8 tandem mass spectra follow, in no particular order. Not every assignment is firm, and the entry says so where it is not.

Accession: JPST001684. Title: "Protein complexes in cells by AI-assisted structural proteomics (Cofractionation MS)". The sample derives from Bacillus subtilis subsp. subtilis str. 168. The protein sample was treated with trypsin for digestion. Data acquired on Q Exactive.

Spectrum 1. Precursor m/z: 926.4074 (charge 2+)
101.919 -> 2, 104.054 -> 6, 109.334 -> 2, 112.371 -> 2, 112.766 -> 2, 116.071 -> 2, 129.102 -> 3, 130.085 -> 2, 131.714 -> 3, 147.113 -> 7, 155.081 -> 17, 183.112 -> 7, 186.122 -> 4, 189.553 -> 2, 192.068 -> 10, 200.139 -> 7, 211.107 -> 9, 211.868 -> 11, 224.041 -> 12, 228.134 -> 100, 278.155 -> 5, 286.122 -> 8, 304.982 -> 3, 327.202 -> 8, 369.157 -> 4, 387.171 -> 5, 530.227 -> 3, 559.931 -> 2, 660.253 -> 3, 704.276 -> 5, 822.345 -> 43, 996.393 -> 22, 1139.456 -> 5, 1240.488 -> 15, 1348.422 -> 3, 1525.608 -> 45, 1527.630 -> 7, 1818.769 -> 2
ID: LNVPGMTE[+14.0157]C[+71.0371]PSC[+71.0371]GEMK
Match confidence: possible, 40%
Also possible: something unlisted (possible, 60%)
Fragment ions:
m/z 104.05: Imm-M
m/z 129.10: y1-18
m/z 130.09: y1-17
m/z 147.11: y1
m/z 155.08: internal PG
m/z 200.14: a2
m/z 211.11: b2-17
m/z 228.13: b2
m/z 278.16: y2
m/z 286.12: internal PGM
m/z 327.20: b3
m/z 387.17: internal PGMT
m/z 530.23: internal PGMTE[+14.0157]
m/z 704.28: internal PGMTE[+14.0157]C[+71.0371]
m/z 822.35: y7
m/z 996.39: y8
m/z 1139.46: y9
m/z 1240.49: y10
m/z 1525.61: y13

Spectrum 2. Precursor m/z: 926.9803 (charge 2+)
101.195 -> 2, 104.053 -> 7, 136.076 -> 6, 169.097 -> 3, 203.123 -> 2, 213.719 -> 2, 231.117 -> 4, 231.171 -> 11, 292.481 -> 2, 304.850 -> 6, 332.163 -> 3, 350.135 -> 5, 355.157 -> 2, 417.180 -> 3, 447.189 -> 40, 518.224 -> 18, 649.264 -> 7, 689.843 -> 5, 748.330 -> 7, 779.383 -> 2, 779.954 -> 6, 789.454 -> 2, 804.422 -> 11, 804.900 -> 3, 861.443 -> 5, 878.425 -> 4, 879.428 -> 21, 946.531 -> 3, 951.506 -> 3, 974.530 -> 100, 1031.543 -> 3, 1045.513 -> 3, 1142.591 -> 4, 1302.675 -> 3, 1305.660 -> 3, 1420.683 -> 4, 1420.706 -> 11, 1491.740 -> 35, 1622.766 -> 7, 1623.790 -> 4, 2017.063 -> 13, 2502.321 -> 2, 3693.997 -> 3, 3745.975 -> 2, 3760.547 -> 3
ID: RYIEELGLPAYDAMVL
Match confidence: probable, 90%
Also possible: none
Termini: one end was not made by the enzyme
Fragment ions:
m/z 104.05: Imm-M
m/z 136.08: Imm-Y
m/z 169.10: internal PA
m/z 231.12: internal MV
m/z 231.17: y2
m/z 350.14: internal AYD
m/z 417.18: internal DAMV
m/z 447.19: internal PAYD
m/z 518.22: internal PAYDA
m/z 649.26: internal PAYDAM
m/z 804.42: b6
m/z 861.44: b7
m/z 879.43: y8
m/z 946.53: a8
m/z 974.53: b8
m/z 1305.66: b11
m/z 1420.71: b12
m/z 1491.74: b13
m/z 1622.77: b14

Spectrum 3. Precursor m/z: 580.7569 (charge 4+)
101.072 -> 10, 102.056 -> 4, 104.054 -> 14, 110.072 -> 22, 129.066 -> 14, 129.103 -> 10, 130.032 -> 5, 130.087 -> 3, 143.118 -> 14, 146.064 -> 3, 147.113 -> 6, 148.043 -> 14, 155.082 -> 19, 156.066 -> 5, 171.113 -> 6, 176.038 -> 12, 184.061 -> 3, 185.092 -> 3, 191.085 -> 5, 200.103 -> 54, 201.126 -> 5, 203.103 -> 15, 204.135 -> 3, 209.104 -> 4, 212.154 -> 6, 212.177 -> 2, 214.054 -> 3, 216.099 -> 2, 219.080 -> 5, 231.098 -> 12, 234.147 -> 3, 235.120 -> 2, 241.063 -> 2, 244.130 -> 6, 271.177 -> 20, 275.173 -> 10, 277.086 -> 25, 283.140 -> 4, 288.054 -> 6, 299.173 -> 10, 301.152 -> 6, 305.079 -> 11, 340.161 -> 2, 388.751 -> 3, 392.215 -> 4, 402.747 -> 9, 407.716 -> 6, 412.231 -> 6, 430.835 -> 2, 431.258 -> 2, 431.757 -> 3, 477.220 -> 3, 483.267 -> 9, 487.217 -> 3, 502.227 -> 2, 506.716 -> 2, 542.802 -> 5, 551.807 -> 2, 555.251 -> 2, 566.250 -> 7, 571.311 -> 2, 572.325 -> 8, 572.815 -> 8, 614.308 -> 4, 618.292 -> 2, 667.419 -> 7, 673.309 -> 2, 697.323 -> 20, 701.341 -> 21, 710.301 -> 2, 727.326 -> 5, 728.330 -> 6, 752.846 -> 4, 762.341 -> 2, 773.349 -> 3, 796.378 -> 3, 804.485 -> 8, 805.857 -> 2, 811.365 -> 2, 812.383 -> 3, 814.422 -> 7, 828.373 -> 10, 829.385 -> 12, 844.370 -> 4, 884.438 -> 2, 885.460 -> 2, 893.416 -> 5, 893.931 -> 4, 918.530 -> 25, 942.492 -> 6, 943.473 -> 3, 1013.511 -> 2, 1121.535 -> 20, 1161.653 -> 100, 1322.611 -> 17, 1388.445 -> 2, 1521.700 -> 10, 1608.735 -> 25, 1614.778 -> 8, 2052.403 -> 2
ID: C[+71.0371]ETEGN[+0.9840]PHTHEAGALSMAHAGK
Match confidence: probable, 85%
Also possible: something unlisted (unlikely, 15%)
Fragment ions:
m/z 102.06: Imm-E
m/z 104.05: Imm-M
m/z 110.07: Imm-H
m/z 129.10: y1-18
m/z 130.09: y1-17
m/z 147.11: y1
m/z 204.14: y2
m/z 275.17: y3
m/z 407.72: y8^2
m/z 412.23: y4
m/z 483.27: y5
m/z 614.31: y6
m/z 701.34: y7
m/z 814.42: y8
m/z 885.46: y9
m/z 942.49: y10
m/z 1013.51: y11
m/z 1614.78: y16

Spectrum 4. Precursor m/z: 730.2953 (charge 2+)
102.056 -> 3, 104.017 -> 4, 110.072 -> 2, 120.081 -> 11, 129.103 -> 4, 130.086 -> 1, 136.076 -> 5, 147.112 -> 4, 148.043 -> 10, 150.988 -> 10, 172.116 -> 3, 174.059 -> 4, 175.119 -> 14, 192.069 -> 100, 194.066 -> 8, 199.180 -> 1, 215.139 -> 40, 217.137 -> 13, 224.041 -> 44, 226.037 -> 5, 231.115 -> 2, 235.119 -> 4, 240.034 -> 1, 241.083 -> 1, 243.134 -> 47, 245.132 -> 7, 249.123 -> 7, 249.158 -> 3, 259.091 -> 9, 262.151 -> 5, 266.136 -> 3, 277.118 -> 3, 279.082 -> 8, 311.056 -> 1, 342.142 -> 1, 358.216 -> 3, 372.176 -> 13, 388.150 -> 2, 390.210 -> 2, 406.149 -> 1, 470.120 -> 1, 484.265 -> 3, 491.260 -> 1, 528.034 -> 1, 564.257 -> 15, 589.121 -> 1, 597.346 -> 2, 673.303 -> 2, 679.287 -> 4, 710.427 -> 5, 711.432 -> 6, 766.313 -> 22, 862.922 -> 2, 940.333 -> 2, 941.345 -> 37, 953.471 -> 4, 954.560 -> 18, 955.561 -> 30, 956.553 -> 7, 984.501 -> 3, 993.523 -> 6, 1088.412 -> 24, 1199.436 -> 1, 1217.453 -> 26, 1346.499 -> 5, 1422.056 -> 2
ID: unknown

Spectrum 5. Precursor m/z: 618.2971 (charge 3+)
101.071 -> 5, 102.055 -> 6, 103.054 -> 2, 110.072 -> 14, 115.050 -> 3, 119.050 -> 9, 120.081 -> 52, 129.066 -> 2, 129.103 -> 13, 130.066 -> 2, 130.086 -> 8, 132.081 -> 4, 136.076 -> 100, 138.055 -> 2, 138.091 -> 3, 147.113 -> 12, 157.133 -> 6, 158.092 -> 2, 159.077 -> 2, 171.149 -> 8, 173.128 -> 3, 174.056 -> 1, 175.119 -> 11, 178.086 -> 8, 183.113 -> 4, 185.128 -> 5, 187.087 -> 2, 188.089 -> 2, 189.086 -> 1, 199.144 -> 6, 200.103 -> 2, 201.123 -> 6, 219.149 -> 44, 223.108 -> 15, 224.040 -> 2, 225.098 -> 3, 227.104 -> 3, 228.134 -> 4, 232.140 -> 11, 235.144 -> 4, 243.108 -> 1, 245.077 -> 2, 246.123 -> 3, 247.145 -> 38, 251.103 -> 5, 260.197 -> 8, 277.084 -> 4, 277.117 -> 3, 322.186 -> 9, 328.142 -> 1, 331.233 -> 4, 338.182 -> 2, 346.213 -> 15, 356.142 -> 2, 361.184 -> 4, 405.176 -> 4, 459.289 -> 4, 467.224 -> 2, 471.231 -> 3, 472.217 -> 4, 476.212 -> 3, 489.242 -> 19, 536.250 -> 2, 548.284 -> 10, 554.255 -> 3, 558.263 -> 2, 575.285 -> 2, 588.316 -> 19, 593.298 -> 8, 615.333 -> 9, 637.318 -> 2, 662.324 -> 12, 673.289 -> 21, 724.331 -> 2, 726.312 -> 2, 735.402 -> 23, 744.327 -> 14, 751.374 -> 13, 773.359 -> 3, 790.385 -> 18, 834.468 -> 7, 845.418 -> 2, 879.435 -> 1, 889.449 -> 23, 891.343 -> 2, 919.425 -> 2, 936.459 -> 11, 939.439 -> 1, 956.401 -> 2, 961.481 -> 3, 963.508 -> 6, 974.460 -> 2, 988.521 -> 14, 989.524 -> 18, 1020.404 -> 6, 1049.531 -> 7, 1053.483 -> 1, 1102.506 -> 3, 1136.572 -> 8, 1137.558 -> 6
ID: YSTDLHSLGQYVQEGR
Match confidence: confident, 99%
Also possible: none
Termini: one end was not made by the enzyme
Fragment ions:
m/z 101.07: Imm-Q
m/z 102.06: Imm-E
m/z 110.07: Imm-H
m/z 136.08: Imm-Y
m/z 158.09: y1-17
m/z 175.12: y1
m/z 223.11: a2
m/z 232.14: y2
m/z 251.10: b2
m/z 338.18: internal LHS
m/z 361.18: y3
m/z 467.22: internal TDLH
m/z 471.23: y4-18
m/z 472.22: y4-17
m/z 489.24: y4
m/z 588.32: y5
m/z 637.32: y11^2
m/z 751.37: y6
m/z 845.42: y15^2
m/z 879.44: y7
m/z 919.43: y8-17
m/z 936.46: y8
m/z 974.46: b9
m/z 1049.53: y9
m/z 1102.51: b10
m/z 1136.57: y10

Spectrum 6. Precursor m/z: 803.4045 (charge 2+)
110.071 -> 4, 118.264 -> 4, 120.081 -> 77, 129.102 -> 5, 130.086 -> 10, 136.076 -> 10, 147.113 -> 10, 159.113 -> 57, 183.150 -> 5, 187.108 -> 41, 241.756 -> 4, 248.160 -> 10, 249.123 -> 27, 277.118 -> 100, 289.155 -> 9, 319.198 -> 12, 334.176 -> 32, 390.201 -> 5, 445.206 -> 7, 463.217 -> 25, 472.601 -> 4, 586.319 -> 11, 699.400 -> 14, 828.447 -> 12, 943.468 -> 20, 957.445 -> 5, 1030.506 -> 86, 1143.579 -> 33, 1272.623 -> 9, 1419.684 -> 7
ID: SVFEISDEIN[-17.0265]GLATK
Match confidence: likely, 70%
Also possible: something unlisted (unlikely, 30%)
Fragment ions:
m/z 120.08: Imm-F
m/z 129.10: y1-18
m/z 130.09: y1-17
m/z 147.11: y1
m/z 159.11: a2
m/z 187.11: b2
m/z 248.16: y2
m/z 249.12: internal FE-28
m/z 277.12: internal FE
m/z 319.20: y3
m/z 334.18: b3
m/z 390.20: internal FEI
m/z 445.21: b4-18
m/z 463.22: b4
m/z 586.32: y6
m/z 699.40: y7
m/z 828.45: y8
m/z 943.47: y9
m/z 1030.51: y10
m/z 1143.58: y11
m/z 1272.62: y12
m/z 1419.68: y13

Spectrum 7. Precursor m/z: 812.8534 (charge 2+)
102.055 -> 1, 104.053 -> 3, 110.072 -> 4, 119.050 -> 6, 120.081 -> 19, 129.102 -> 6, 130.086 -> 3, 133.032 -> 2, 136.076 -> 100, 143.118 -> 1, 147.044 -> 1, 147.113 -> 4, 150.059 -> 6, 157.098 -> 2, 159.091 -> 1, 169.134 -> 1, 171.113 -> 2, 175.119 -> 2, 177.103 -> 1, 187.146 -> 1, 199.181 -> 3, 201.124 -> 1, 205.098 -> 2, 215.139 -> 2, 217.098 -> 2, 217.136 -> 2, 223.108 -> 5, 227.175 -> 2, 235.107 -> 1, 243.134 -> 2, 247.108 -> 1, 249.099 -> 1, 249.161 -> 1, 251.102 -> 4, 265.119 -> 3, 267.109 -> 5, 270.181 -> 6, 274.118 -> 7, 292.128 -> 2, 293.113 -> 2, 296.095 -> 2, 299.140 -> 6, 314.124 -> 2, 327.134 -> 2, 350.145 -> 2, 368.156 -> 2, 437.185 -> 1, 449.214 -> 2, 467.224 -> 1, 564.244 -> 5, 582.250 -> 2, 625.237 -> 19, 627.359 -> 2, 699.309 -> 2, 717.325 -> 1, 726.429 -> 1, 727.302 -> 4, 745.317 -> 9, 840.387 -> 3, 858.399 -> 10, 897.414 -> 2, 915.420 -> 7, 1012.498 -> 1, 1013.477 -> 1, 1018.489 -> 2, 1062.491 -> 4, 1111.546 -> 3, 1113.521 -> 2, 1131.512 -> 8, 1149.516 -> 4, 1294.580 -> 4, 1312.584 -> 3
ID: EHTVDYIGFSYYM
Match confidence: confident, 99%
Also possible: none
Termini: one end was not made by the enzyme
Fragment ions:
m/z 102.06: a1
m/z 104.05: Imm-M
m/z 110.07: Imm-H
m/z 120.08: Imm-F
m/z 136.08: Imm-Y
m/z 143.12: internal IG-28
m/z 150.06: y1
m/z 171.11: internal IG
m/z 177.10: internal GF-28
m/z 201.12: internal TV
m/z 205.10: internal GF
m/z 217.10: internal FS-18
m/z 223.11: internal SY-28
m/z 235.11: internal FS
m/z 249.10: b2-18
m/z 251.10: internal SY
m/z 267.11: b2
m/z 274.12: internal GFS-18
m/z 292.13: internal GFS
m/z 299.14: internal YY-28
m/z 327.13: internal YY
m/z 350.15: b3-18
m/z 368.16: b3
m/z 449.21: b4-18
m/z 467.22: b4
m/z 564.24: b5-18
m/z 582.25: b5
m/z 717.33: a6
m/z 727.30: b6-18
m/z 745.32: b6
m/z 840.39: b7-18
m/z 858.40: b7
m/z 897.41: b8-18
m/z 915.42: b8
m/z 1062.49: b9
m/z 1131.51: b10-18
m/z 1149.52: b10
m/z 1294.58: b11-18
m/z 1312.58: b11

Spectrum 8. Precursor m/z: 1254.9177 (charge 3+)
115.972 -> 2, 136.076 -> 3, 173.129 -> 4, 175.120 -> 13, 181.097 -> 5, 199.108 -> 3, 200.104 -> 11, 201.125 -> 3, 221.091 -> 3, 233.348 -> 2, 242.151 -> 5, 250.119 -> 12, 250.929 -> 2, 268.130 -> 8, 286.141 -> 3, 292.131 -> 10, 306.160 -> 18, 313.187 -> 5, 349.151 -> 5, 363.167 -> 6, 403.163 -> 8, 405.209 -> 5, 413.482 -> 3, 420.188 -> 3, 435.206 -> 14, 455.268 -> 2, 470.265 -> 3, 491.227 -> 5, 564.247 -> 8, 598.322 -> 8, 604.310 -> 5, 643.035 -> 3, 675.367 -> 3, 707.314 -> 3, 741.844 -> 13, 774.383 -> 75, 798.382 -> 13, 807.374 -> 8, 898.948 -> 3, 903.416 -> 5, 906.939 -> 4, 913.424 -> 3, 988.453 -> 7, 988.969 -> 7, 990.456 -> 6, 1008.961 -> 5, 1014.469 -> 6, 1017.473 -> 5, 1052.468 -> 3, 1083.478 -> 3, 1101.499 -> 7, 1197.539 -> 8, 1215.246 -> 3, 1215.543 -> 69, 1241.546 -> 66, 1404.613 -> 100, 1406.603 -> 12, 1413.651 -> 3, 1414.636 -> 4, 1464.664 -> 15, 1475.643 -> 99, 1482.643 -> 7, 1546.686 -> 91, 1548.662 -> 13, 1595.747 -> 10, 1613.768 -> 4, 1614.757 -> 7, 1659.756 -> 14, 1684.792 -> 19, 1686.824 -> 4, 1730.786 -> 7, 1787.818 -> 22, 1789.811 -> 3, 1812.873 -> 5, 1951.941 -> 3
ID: AMTNLASHSTSNPTSIAQYGAIAAYN[-17.0265]GPSEPLEEMR
Match confidence: likely, 65%
Also possible: something unlisted (unlikely, 35%)
Fragment ions:
m/z 136.08: Imm-Y
m/z 173.13: internal SI-28
m/z 175.12: y1
m/z 181.10: internal PT-18
m/z 199.11: internal PT
m/z 200.10: internal AQ
m/z 201.13: internal SI
m/z 221.09: internal YG
m/z 242.15: internal GAI
m/z 268.13: internal PTS-18
m/z 286.14: internal PTS
m/z 292.13: internal QY
m/z 306.16: y2
m/z 313.19: internal IAQ
m/z 349.15: internal QYG
m/z 363.17: internal AQY
m/z 403.16: internal AAYN[-17.0265]
m/z 420.19: internal AQYG
m/z 435.21: y3
m/z 470.27: internal PTSIA
m/z 564.25: y4
m/z 598.32: internal PTSIAQ
m/z 707.31: b14^2
m/z 741.84: b15-18^2
m/z 774.38: y6
m/z 798.38: b16-18^2
m/z 807.37: b16^2
m/z 903.42: y7
m/z 906.94: b18^2
m/z 913.42: b9
m/z 988.45: b19^2
m/z 990.46: y8
m/z 1014.47: b10
m/z 1083.48: b11-18
m/z 1101.50: b11
m/z 1197.54: b12-18
m/z 1215.54: b12
m/z 1241.55: y11
m/z 1404.61: y12
m/z 1413.65: b14
m/z 1475.64: y13
m/z 1482.64: b15-18
m/z 1546.69: y14
m/z 1595.75: b16-18
m/z 1613.77: b16
m/z 1659.76: y15
m/z 1684.79: b17
m/z 1730.79: y16
m/z 1787.82: y17
m/z 1812.87: b18